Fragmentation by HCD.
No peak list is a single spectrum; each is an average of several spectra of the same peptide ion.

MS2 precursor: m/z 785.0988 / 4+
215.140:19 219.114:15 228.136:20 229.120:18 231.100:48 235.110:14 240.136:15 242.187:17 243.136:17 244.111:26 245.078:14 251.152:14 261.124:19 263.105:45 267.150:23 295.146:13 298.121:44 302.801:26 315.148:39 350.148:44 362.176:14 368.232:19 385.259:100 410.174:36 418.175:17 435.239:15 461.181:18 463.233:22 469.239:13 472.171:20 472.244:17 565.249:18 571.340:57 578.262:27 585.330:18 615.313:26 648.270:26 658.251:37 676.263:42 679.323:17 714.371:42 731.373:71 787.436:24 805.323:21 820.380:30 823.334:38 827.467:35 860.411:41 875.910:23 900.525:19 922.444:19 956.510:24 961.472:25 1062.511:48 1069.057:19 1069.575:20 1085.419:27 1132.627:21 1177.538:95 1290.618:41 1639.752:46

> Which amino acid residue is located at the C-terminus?
R = arginine.

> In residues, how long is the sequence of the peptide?
A total of 25 residues.

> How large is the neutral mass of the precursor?
Computed: 3136.366 Da. Method: (m/z − 1.00728) × 4.

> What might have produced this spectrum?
{"TESDGWFFDVWQPDHIDTTEC[+57.0215]WPLR": "firm"}

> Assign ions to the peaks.
m/z 385.259: y(3)
m/z 1177.538: y(9)
m/z 731.373: y(5)
m/z 571.340: y(4)
m/z 1062.511: y(8)
m/z 231.100: b(2)
m/z 1639.752: y(13)
m/z 263.105: FD internal
m/z 350.148: PDH internal
m/z 676.263: b(6)
m/z 1290.618: y(10)
m/z 860.411: y(6)
m/z 315.148: WQ internal
m/z 823.334: b(7)
m/z 658.251: b(6)-H2O
m/z 410.174: FFD internal
m/z 820.380: y(13)++
m/z 578.262: PDHID internal
m/z 1085.419: b(9)
m/z 244.111: GW internal
m/z 648.270: a(6)
m/z 961.472: y(7)
m/z 875.910: y(14)-NH3++
m/z 267.150: FF-CO internal
m/z 463.233: PDHI internal
m/z 805.323: b(7)-H2O
m/z 472.171: b(5)-H2O
m/z 368.232: y(3)-NH3
m/z 229.120: ID internal
m/z 251.152: HI internal
m/z 362.176: FDV internal
m/z 235.110: FD-CO internal
m/z 295.146: FF internal

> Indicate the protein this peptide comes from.
Inducible lysine decarboxylase (cadA, P0A9H3), residues 444 to 468.